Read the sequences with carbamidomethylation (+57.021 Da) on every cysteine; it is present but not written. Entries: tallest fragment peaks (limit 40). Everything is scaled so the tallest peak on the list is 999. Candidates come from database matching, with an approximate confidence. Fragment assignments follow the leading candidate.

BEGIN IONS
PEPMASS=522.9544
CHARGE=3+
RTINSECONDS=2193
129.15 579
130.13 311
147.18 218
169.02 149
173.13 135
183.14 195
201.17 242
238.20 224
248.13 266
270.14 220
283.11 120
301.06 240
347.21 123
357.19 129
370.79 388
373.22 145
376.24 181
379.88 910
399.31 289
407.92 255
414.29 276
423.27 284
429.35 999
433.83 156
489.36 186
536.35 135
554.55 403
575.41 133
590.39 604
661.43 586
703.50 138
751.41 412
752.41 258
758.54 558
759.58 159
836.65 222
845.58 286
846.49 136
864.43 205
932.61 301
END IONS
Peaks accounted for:
ion	m/z
y1 +K	147.18
y2 +T	248.13
y3 +V	347.21
y5 +DL	575.41
y6 +K	703.50
y10³⁺	399.31
b3 +SRE	373.22
b4 +Y	536.35
b6 +TN	751.41
b6²⁺	376.24
b7 +I	864.43
b9²⁺ +KD	554.55
b10³⁺ +L	407.92
y1-H2O	129.15
b6 M+1	752.41
Proposed peptide: SREYTNIKDLVTK
Confidence in the match: 99%
Not ruled out: none
Modified residues: none
Molecular formula: C68H115N19O23
Precursor error: +0.0 ppm
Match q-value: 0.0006

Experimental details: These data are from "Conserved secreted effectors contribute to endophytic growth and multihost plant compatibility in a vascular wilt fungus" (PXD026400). The sample was taken from Fusarium oxysporum f. sp. lycopersici 4287. The study looks for fungal effectors (Early Root Compatibility effectors) that Fusarium oxysporum secretes during early growth on host and non-host plant roots. Secreted proteins were profiled by LC-MS/MS from apoplastic fluid of infected tomato roots or from fungal culture filtrate. Only one run, likely a culture filtrate sample, is included here. Sample details: strain: 4287; extract: secreted proteins, 3 kDa cutoff concentrate, in-gel trypsin digest. Proteolysis was carried out with trypsin. Mass spectrometer used: LTQ Orbitrap Elite. Expect fragment mass errors of up to 0.5 m/z.